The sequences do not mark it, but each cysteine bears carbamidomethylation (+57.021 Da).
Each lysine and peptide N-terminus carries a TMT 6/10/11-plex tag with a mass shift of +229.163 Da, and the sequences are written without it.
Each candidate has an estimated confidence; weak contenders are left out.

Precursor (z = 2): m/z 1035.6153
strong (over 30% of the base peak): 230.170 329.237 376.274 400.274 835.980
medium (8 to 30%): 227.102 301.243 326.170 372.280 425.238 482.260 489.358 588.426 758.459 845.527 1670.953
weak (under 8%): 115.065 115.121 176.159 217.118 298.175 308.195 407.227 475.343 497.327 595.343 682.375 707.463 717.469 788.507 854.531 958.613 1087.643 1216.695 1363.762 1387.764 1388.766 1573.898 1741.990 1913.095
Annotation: 230.170 whole tag, 301.243 a1, 308.195 int(PPI), 329.237 b1, 372.280 a2, 376.274 y1, 400.274 b2, 489.358 y2, 497.327 b3, 588.426 y3, 707.463 b5, 717.469 y4, 788.507 y5, 835.980 y13++, 845.527 y6, 854.531 b6, 958.613 y7, 1087.643 y8, 1216.695 y9, 1363.762 y10, 1573.898 y12, 1670.953 y13, 1741.990 y14
Peptide: VAPPIFEELGAEVIK (0.99)
Modified residues: only the fixed ones | Calculated monoisotopic mass: 2069.2178 Da | Precursor mass error: -0.9 ppm | Matched intensity: 76% | Bond coverage: 13 of 14 | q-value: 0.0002 | Taxon: Oceanidesulfovibrio marinus

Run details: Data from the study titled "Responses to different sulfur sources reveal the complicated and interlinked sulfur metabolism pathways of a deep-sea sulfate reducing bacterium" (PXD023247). Sample origin: Oceanidesulfovibrio marinus. The sample: run type: fraction series; strain: CS1; material: cells. Peptides were produced with trypsin as the protease. Precursors were fragmented using HCD; instrument: Q Exactive Plus.